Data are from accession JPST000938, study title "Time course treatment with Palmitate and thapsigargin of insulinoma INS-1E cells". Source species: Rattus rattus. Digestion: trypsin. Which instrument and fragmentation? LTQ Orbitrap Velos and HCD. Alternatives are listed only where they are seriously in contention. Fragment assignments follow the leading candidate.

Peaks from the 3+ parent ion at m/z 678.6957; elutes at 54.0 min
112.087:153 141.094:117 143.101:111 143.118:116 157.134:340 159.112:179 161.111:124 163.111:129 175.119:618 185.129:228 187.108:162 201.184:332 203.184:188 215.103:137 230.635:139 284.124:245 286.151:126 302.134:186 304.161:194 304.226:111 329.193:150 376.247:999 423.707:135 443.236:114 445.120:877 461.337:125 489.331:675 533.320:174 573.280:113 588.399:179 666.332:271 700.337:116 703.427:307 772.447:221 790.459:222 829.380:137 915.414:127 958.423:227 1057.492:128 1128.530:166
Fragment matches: 112.087 = Imm-R-NH3; 159.112 = int SV-CO; 175.119 = y_1+; 187.108 = int SV; 215.103 = int VD; 230.635 = y_3++; 284.124 = int VDS-H2O; 286.151 = y_2-H2O+; 302.134 = int VDS; 304.161 = y_2+; 376.247 = b_1+; 423.707 = y_6++; 443.236 = y_3-NH3+; 461.337 = a_2+; 489.331 = b_2+; 573.280 = y_9++; 588.399 = b_3+; 666.332 = y_11++; 700.337 = y_5-NH3+; 703.427 = b_4+; 772.447 = b_5-H2O+; 790.459 = b_5+; 829.380 = y_6-NH3+; 958.423 = y_7-NH3+; 1057.492 = y_8-NH3+; 1128.530 = y_9-NH3+
Best match: [+304.2054]-AIVDSVAVEEQERER (0.99)
Mods: an iTRAQ 8-plex tag on the N-terminus
Share of listed intensity explained: 67%
From protein: EFR3 homolog B (Efr3b, A0A8I5ZM57)
Observed mass: 2033.065 Da
Residues the ladder does not order: A7-E9, E10-E12